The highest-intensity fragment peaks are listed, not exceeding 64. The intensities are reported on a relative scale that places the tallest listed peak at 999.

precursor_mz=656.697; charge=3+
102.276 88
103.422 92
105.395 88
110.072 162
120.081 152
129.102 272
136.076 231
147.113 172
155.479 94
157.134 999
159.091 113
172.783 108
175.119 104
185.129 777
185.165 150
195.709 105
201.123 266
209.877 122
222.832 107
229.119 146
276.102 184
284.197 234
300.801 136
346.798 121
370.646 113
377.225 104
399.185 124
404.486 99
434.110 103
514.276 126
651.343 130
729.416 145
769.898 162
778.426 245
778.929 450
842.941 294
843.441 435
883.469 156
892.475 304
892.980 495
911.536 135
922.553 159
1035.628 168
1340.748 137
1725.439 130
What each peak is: 110.07 imm H | 129.10 y1-H2O+ | 136.08 imm Y | 147.11 y1+ | 157.13 a2+ | 185.13 b2+ | 201.12 internal-VE-CO | 229.12 internal-VE | 284.20 b3+ | 377.23 y3+ | 514.28 y4+ | 651.34 y5+ | 769.90 y12-NH3++ | 778.43 y12++ | 778.93 y12++ isotope | 842.94 y13++ | 843.44 y13++ isotope | 883.47 y14-H2O++ | 892.48 y14++ | 892.98 y14++ isotope
Peptide matches: {"ALVETSYVK[GG]VLHHMVK": "90%"}
Modified residues: a diglycine remnant of ubiquitin on K9
Molecular formula: C89H146N24O24S
Cleavages seen: 7 of 15
Order not shown by the fragments: A1-L2, T5-L11, M14-V15

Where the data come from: Sample from Homo sapiens. Sample conditions: strain: HCT116; material: cells; health: colon carcinoma; treatment: untreated; dose: 0 M; time: 0 min; extract: di-Gly peptide enrichment of TUBE-captured ubiquitylated proteins. The sample was digested using trypsin. Instrument | Q Exactive.